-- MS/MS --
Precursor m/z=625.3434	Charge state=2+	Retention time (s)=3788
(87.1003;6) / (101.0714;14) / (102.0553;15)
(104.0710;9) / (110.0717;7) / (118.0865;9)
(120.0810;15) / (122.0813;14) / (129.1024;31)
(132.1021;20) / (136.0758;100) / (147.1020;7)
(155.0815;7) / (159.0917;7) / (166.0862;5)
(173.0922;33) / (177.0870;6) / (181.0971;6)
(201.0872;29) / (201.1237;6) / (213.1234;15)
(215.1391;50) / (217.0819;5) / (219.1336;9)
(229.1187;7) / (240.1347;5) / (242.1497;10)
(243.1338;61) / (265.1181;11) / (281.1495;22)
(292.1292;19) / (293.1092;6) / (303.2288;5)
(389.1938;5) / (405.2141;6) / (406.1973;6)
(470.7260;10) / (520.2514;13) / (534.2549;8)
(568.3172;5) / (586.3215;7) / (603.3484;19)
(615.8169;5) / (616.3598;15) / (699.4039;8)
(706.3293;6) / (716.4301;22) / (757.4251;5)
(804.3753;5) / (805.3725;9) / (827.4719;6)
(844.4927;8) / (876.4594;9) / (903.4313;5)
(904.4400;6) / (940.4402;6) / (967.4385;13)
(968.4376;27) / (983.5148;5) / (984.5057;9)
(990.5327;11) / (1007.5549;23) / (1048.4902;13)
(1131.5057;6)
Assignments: y1 at 132.1021 | y5 at 603.3484 | y6 at 716.4301 | y7 at 844.4927 | y8 at 1007.5549 | b2 at 243.1338 | b3 at 406.1973 | b4 at 534.2549 | b8 at 990.5327 | y2-H2O at 242.1497 | y5-NH3 at 586.3215 | y6-NH3 at 699.4039 | y7-NH3 at 827.4719 | b6-H2O at 757.4251 | a2 at 215.1391 | int YQ at 292.1292 | int YQI at 405.2141 | Imm-Q at 101.0714 | Imm-E at 102.0553 | Imm-Y at 136.0758
Peptide matches: {"LEYQIKTNQL": "99%"}
Mods: none
Elemental formula: C56H92N14O18
Intensity explained: 48%
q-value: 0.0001
Source protein: COMM domain-containing protein 3 (COMMD3, Q9UBI1)
Neutral mass: 1248.672 Da

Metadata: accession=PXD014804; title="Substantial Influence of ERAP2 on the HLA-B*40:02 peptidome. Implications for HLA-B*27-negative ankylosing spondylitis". The sample was taken from Homo sapiens. Sample details: strain: HMy2.C1R transfected with HLA-B*40:02; material: B lymphoblastoid cells; extract: HLA class I-bound peptides (W6/32 immunoaffinity, acid elution). Protease digestion: not performed. Instrument: Q Exactive (fragmentation by HCD).